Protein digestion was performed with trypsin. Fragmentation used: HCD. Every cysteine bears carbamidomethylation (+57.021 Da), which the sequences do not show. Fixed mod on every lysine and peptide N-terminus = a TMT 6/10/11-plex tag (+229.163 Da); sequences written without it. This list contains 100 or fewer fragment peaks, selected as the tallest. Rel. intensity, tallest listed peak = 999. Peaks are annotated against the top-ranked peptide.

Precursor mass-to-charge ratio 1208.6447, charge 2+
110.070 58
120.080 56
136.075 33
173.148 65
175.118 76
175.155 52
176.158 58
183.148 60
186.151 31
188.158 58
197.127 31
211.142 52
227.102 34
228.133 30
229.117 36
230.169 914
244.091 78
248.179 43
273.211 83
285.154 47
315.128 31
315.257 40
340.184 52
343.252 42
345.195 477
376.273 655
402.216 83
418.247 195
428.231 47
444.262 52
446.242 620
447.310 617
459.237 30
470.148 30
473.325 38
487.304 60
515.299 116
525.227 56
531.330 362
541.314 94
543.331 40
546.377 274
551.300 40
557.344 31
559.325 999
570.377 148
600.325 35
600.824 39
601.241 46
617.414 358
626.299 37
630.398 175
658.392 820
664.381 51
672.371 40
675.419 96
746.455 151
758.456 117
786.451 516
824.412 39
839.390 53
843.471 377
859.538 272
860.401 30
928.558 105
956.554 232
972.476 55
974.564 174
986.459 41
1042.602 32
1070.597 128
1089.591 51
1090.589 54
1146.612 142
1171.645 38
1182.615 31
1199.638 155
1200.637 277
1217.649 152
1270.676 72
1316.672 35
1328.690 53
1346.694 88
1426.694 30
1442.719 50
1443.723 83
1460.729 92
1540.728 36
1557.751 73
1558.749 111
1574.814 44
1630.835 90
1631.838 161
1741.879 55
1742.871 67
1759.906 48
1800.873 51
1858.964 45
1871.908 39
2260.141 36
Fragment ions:
228.133: int VQ
229.117: int DL
230.169: whole tag
244.091: int NE
285.154: int VQG
315.128: int NEA
345.195: b1
376.273: y1
418.247: a2
428.231: b2-H2O
446.242: b2
447.310: y2
531.330: a3
541.314: b3-H2O
546.377: y3
559.325: b3
600.325: y10-H2O(2+)
600.824: y10-H2O(2+) isotope
617.414: y4
630.398: a4
658.392: b4
746.455: y5
758.456: a5
786.451: b5
843.471: b6
859.538: y6
928.558: a7
956.554: b7
974.564: y7
1042.602: a8
1070.597: b8
1089.591: y8
1090.589: y8 isotope
1146.612: y9
1171.645: a9
1182.615: b9-NH3
1199.638: b9
1217.649: y10
1270.676: b10
1328.690: y11-H2O
1346.694: y11
1442.719: b12
1443.723: b12 isotope
1460.729: y12
1540.728: b13-NH3
1557.751: b13
1558.749: b13 isotope
1630.835: y14
1631.838: y14 isotope
1741.879: y15-NH3
1742.871: y15-NH3 isotope
Leading candidate: DTLVQGLNEAGDDLEAVAK 99%
Modified residues: only the fixed ones | Calculated monoisotopic mass: 2415.2899 Da | Precursor mass error: -6.2 ppm | Backbone bonds with an ion: 18 of 18 | Observed mass: 2415.275 Da | Order not fixed by the main ion series: none